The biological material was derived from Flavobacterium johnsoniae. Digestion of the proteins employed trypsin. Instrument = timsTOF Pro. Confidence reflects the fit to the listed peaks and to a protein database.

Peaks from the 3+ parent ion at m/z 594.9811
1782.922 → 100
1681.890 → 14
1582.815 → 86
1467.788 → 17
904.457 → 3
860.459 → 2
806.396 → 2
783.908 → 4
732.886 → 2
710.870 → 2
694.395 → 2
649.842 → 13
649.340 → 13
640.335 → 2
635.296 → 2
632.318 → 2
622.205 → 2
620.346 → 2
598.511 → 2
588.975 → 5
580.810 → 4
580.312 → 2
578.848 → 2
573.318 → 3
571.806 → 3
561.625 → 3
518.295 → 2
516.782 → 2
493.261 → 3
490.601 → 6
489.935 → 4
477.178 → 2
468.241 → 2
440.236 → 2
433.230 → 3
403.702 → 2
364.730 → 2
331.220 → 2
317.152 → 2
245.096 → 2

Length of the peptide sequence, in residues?
15 residues long.

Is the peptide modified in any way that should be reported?
No, nothing to report.

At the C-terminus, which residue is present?
Arginine, symbol R.

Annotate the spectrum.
{"y2": 331.220, "y6^2": 403.702, "b5-H2O": 468.241, "y12^3": 489.935, "y8^2": 516.782, "y9-H2O^2": 571.806, "y9^2": 580.810, "parent-H2O^3": 588.975, "y10-H2O^2": 640.335, "y10^2": 649.340, "y10^2 isotope": 649.842, "y6": 806.396, "y12": 1467.788, "y13": 1582.815, "y14": 1681.890, "parent": 1782.922}

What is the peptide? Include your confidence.
TVDGIHQILTQMDRR (confidence 99%)